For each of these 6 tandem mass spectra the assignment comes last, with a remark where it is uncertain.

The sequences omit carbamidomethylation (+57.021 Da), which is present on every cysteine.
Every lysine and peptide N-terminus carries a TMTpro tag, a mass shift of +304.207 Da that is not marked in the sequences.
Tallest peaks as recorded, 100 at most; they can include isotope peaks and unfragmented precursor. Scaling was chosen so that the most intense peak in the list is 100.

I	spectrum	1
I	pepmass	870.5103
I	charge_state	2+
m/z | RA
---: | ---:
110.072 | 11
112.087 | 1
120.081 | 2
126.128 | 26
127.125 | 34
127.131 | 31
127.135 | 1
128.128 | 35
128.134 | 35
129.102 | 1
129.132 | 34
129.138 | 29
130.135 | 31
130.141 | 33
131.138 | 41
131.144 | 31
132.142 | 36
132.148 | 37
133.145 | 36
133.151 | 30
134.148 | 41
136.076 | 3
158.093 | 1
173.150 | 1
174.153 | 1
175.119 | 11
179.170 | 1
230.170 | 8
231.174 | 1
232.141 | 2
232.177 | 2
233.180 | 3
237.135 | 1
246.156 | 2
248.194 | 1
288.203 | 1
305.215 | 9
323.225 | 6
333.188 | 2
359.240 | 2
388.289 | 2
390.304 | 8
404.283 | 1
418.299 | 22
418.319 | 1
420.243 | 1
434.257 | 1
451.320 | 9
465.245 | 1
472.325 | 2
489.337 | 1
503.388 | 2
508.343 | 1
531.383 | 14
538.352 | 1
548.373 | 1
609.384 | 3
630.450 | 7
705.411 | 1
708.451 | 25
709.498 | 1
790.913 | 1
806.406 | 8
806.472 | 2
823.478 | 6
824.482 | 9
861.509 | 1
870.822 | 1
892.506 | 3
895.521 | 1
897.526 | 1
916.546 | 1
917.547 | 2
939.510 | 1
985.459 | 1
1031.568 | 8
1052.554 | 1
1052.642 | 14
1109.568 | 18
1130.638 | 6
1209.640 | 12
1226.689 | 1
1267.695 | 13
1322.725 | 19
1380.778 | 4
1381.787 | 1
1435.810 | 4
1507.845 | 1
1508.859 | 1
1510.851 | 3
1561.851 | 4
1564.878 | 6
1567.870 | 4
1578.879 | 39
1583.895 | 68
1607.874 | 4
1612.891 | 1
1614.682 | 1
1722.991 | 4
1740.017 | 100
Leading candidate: LLVGNDDVHIIAR isolated at M+1
Reliability: 99%
PTMs: only the fixed ones
Fragment annotation: 131.138 = reporter ion; 134.148 = reporter ion; 132.148 = reporter ion; 133.145 = reporter ion; 132.142 = reporter ion; 128.128 = reporter ion; 128.134 = reporter ion; 129.132 = reporter ion; 127.125 = reporter ion; 130.141 = reporter ion; 131.144 = reporter ion; 130.135 = reporter ion; 127.131 = reporter ion; 133.151 = reporter ion; 129.138 = reporter ion; 126.128 = reporter ion; 708.451 = y6+; 418.299 = b1+; 1109.568 = y10+; 531.383 = b2+; 1267.695 = b9+; 110.072 = Imm-H; 175.119 = y1+; 824.482 = y7+ M+1; 305.215 = tag ion; 1031.568 = b7+; 390.304 = a1+; 630.450 = b3+; 823.478 = y7+; 1130.638 = b8+; 1380.778 = b10+; 609.384 = y5+; 246.156 = y2+; 359.240 = y3+; 472.325 = y4+; 917.547 = b6+ M+1; 503.388 = a2+; 158.093 = y1-NH3+; 1381.787 = b10+ M+1; 127.135 = reporter ion; 465.245 = internal-DVHI; 112.087 = Imm-R-NH3; 916.546 = b6+; 1052.554 = y9+

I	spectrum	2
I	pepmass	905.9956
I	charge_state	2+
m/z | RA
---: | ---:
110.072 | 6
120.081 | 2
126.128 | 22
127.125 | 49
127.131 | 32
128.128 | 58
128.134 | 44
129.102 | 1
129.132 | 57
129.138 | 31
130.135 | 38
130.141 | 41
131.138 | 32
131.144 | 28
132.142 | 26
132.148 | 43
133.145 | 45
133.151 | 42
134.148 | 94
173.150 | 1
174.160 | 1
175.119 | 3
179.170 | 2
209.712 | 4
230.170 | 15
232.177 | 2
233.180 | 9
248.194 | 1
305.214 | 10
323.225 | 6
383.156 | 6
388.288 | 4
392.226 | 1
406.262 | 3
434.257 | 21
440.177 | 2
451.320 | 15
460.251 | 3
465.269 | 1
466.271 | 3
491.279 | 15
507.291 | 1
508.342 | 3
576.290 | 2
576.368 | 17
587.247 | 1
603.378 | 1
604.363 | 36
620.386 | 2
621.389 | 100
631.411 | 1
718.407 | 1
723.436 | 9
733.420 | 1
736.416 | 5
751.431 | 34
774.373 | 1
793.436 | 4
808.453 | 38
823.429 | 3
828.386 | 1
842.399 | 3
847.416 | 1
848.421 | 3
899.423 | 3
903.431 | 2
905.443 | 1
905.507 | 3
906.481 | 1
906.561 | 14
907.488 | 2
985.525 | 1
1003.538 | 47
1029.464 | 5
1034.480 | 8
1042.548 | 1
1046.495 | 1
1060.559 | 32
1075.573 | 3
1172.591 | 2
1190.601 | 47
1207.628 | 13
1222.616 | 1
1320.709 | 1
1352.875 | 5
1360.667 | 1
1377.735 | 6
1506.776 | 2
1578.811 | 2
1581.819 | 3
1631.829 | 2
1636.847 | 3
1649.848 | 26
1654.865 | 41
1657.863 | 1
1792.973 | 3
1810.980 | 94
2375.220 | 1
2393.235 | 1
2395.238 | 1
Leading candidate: EGLFGPP[Oxidation]GDP[Oxidation]GK
Reliability: 70%
Fragment annotation: 621.389 = y3+; 134.148 = reporter ion; 1810.980 = precursor+; 128.128 = reporter ion; 129.132 = reporter ion; 127.125 = reporter ion; 1190.601 = b9+; 1003.538 = y7+; 133.145 = reporter ion; 128.134 = reporter ion; 132.148 = reporter ion; 133.151 = reporter ion; 130.141 = reporter ion; 808.453 = b5+; 130.135 = reporter ion; 604.363 = b3+; 751.431 = b4+; 131.138 = reporter ion; 1060.559 = y8+; 127.131 = reporter ion; 129.138 = reporter ion; 131.144 = reporter ion; 132.142 = reporter ion; 126.128 = reporter ion; 434.257 = b1+; 576.368 = a3+; 491.279 = b2+; 451.320 = y1+; 1207.628 = y9+; 305.214 = tag ion; 723.436 = a4+; 1377.735 = y11+; 383.156 = internal-PP[Oxidation]GD; 736.416 = y4+; 793.436 = y5+; 406.262 = a1+; 1075.573 = b8+; 508.342 = y2+; 1172.591 = b9-H2O+; 120.081 = Imm-F; 985.525 = y7-H2O+; 603.378 = y3-H2O+; 718.407 = y4-H2O+; 1320.709 = y10+; 1360.667 = b11+; 1042.548 = y8-H2O+; 733.420 = b4-H2O+

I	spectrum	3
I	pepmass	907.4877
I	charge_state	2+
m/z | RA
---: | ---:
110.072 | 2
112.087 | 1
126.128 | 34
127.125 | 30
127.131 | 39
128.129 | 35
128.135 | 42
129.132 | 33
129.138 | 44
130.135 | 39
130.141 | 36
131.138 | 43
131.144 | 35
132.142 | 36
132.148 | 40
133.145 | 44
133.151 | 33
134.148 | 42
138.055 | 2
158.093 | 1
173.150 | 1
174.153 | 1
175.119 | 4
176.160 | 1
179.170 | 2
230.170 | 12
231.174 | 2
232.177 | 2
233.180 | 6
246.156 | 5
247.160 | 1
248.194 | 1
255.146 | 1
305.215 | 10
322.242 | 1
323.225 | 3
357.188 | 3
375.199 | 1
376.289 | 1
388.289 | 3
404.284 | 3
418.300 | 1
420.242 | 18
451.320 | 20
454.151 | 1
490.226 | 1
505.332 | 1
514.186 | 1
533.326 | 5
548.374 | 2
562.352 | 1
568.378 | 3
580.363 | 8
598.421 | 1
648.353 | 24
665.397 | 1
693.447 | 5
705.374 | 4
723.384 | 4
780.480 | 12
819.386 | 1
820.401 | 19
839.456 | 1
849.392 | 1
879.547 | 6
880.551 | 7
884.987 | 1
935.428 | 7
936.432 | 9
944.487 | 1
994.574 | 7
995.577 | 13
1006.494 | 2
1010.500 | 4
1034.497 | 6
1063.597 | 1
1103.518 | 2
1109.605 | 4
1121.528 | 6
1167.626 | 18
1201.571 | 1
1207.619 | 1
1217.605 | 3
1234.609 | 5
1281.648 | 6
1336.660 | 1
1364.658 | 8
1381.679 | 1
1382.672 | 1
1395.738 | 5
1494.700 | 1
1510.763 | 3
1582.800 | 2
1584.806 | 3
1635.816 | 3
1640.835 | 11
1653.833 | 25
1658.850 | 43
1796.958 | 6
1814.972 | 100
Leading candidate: DIDGN[Deamidated]DVSLEK
Reliability: 99%
PTMs: deamidation on N5
Fragment annotation: 129.138 = reporter ion; 133.145 = reporter ion; 131.138 = reporter ion; 128.135 = reporter ion; 134.148 = reporter ion; 132.148 = reporter ion; 130.135 = reporter ion; 127.131 = reporter ion; 130.141 = reporter ion; 132.142 = reporter ion; 131.144 = reporter ion; 128.129 = reporter ion; 126.128 = reporter ion; 133.151 = reporter ion; 129.132 = reporter ion; 127.125 = reporter ion; 648.353 = b3+; 451.320 = y1+; 820.401 = b5+; 420.242 = b1+; 780.480 = y4+; 305.215 = tag ion; 580.363 = y2+; 994.574 = y6+; 935.428 = b6+; 880.551 = y5+ M+1; 879.547 = y5+; 1034.497 = b7+; 1121.528 = b8+; 1281.648 = y9+; 533.326 = b2+; 1234.609 = b9+; 693.447 = y3+; 705.374 = b4+; 1109.605 = y7+; 1103.518 = b8-H2O+; 505.332 = a2+; 562.352 = y2-H2O+

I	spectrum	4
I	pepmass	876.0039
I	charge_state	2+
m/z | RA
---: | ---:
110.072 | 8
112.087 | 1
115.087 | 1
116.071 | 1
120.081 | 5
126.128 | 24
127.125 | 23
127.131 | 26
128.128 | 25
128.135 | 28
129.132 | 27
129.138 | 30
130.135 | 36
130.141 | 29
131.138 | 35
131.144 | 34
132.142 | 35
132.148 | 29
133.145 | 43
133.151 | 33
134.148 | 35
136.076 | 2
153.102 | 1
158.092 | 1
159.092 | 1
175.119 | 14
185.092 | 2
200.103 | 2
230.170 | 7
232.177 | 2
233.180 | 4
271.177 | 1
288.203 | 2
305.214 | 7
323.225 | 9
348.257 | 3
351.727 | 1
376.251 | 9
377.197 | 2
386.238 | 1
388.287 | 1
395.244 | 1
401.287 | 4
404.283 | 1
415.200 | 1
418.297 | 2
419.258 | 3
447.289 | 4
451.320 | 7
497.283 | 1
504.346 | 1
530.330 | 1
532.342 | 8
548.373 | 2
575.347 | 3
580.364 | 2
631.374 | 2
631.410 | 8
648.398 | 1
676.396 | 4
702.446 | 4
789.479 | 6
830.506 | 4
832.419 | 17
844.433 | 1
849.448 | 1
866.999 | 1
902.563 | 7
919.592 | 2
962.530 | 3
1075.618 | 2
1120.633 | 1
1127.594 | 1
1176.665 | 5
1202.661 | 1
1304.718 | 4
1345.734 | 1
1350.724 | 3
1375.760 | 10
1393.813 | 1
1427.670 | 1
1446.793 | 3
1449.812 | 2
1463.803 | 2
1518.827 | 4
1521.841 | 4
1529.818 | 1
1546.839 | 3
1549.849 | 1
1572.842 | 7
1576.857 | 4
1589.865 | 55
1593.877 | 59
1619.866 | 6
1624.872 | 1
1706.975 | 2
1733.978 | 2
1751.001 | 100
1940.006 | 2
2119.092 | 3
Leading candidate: AAQTLLW[Dioxidation]TELIR
Reliability: 90%
PTMs: dioxidation on W7
Fragment annotation: 1751.001 = precursor+; 133.145 = reporter ion; 130.135 = reporter ion; 132.142 = reporter ion; 131.138 = reporter ion; 134.148 = reporter ion; 131.144 = reporter ion; 133.151 = reporter ion; 129.138 = reporter ion; 132.148 = reporter ion; 130.141 = reporter ion; 128.135 = reporter ion; 129.132 = reporter ion; 127.131 = reporter ion; 128.128 = reporter ion; 126.128 = reporter ion; 127.125 = reporter ion; 832.419 = y6-NH3+; 175.119 = y1+; 1375.760 = y11+; 376.251 = b1+; 305.214 = tag ion; 902.563 = b6+; 789.479 = b5+; 1176.665 = y9+; 447.289 = b2+; 676.396 = b4+; 401.287 = y3+; 1304.718 = y10+; 1446.793 = b10-NH3+; 575.347 = b3+; 962.530 = y7+; 348.257 = a1+; 1350.724 = b9+; 1075.618 = y8+; 631.374 = y5+; 1463.803 = b10+; 288.203 = y2+; 866.999 = precursor-H2O++; 849.448 = y6+; 158.092 = y1-NH3+; 1120.633 = b7+; 530.330 = y4+; 648.398 = a4+; 112.087 = Imm-R-NH3; 271.177 = y2-NH3+; 159.092 = Imm-W

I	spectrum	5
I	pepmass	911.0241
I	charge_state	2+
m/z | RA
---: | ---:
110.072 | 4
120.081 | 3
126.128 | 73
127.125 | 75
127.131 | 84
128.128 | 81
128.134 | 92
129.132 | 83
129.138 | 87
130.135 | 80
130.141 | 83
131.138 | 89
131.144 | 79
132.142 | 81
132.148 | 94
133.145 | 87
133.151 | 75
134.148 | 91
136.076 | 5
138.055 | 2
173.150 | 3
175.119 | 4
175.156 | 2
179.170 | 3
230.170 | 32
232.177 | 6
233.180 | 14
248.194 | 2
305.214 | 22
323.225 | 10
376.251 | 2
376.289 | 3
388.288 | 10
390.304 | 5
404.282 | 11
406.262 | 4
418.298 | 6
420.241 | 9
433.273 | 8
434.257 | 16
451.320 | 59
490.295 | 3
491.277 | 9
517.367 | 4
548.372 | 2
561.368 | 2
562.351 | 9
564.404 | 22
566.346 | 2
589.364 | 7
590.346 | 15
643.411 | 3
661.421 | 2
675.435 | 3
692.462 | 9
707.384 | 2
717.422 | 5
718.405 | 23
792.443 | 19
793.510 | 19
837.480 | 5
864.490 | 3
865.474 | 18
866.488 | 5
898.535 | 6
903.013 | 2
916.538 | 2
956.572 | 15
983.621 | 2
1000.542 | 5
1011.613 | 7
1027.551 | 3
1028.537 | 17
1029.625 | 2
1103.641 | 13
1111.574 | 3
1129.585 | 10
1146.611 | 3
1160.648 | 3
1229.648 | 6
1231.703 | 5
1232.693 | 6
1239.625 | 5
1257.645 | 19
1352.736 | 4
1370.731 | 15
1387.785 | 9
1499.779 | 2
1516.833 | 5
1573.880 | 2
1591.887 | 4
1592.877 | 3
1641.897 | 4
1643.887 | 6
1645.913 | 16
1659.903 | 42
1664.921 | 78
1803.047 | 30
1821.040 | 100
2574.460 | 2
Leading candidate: Q[Deamidated]GVQFYTQLK
Reliability: 99%
PTMs: deamidation on Q1
Fragment annotation: 1821.040 = precursor+; 132.148 = reporter ion; 128.134 = reporter ion; 134.148 = reporter ion; 131.138 = reporter ion; 133.145 = reporter ion; 129.138 = reporter ion; 127.131 = reporter ion; 130.141 = reporter ion; 129.132 = reporter ion; 128.128 = reporter ion; 132.142 = reporter ion; 130.135 = reporter ion; 131.144 = reporter ion; 133.151 = reporter ion; 127.125 = reporter ion; 126.128 = reporter ion; 451.320 = y1+; 718.405 = b4+; 564.404 = y2+; 305.214 = tag ion; 1257.645 = b8+; 793.510 = y4+; 865.474 = b5+; 1028.537 = b6+; 434.257 = b1+; 956.572 = y5+; 590.346 = b3+; 1370.731 = b9+; 1103.641 = y6+; 1129.585 = b7+; 491.277 = b2+; 1387.785 = y9+; 692.462 = y3+; 562.351 = a3+; 1229.648 = a8+; 1239.625 = b8-H2O+; 837.480 = a5+; 1000.542 = a6+; 136.076 = Imm-Y; 1231.703 = y7+; 406.262 = a1+; 1111.574 = b7-H2O+; 675.435 = y3-NH3+; 120.081 = Imm-F

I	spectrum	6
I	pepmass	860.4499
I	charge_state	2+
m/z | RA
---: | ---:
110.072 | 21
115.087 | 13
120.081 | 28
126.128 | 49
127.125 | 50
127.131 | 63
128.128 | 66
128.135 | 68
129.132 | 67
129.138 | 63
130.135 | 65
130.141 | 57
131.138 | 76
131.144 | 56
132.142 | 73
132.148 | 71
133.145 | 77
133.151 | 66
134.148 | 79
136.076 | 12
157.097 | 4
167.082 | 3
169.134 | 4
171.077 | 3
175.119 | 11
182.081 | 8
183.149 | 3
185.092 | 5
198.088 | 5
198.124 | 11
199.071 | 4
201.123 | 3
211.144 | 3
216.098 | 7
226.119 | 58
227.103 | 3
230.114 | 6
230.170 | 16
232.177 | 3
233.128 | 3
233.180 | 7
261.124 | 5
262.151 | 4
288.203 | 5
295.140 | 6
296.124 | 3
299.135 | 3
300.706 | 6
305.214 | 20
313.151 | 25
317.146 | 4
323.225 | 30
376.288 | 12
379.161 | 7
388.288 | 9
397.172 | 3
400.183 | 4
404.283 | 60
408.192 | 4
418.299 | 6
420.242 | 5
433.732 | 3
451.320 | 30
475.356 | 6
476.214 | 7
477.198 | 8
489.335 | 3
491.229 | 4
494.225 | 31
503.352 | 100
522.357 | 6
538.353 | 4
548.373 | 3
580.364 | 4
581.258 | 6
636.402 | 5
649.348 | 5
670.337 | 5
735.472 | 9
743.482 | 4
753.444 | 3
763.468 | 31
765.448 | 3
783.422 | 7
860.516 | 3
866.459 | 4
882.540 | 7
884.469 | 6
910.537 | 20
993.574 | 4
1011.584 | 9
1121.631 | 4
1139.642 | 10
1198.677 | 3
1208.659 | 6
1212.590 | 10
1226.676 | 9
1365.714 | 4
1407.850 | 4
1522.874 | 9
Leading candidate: VVPYFTQSPQSY
Reliability: 99%
PTMs: only the fixed ones
Fragment annotation: 503.352 = b2+; 134.148 = reporter ion; 133.145 = reporter ion; 131.138 = reporter ion; 132.142 = reporter ion; 132.148 = reporter ion; 128.135 = reporter ion; 129.132 = reporter ion; 128.128 = reporter ion; 133.151 = reporter ion; 130.135 = reporter ion; 127.131 = reporter ion; 129.138 = reporter ion; 404.283 = b1+; 226.119 = internal-PQ; 130.141 = reporter ion; 131.144 = reporter ion; 127.125 = reporter ion; 126.128 = reporter ion; 763.468 = b4+; 494.225 = y4+; 120.081 = Imm-F; 313.151 = internal-QSP; 305.214 = tag ion; 910.537 = b5+; 376.288 = a1+; 136.076 = Imm-Y; 198.124 = internal-PQ-CO; 1139.642 = b7+; 1011.584 = b6+; 1226.676 = b8+; 735.472 = a4+; 182.081 = y1+; 477.198 = y4-NH3+; 216.098 = internal-QS; 379.161 = y3-H2O+; 476.214 = y4-H2O+; 882.540 = a5+; 295.140 = internal-QSP-H2O; 581.258 = y5+; 1208.659 = b8-H2O+; 230.114 = internal-TQ; 475.356 = a2+; 198.088 = internal-QS-H2O; 185.092 = internal-SP; 261.124 = internal-PY; 408.192 = internal-PYF; 317.146 = internal-TQS; 400.183 = internal-SPQS; 1121.631 = b7-H2O+; 157.097 = internal-SP-CO; 993.574 = b6-H2O+; 397.172 = y3+; 299.135 = internal-TQS-H2O; 167.082 = internal-SP-H2O; 233.128 = internal-PY-CO; 1198.677 = a8+

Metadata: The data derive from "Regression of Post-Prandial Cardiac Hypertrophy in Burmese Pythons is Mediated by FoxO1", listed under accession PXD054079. In terms of species, the sample is from Python bivittatus. Ventricle lysed in SDS buffer, reduced/alkylated, SP3 digestion with Lys-C/trypsin, TMTpro 16-plex labelling, high-pH reversed-phase fractionation into 12 fractions, nano C18 LC on Q Exactive HF-X, HCD MS2 data-dependent top-15. The protease here was trypsin. Acquired on Q Exactive HF-X. The software merged each recognised isotope cluster into one peak at charge 1.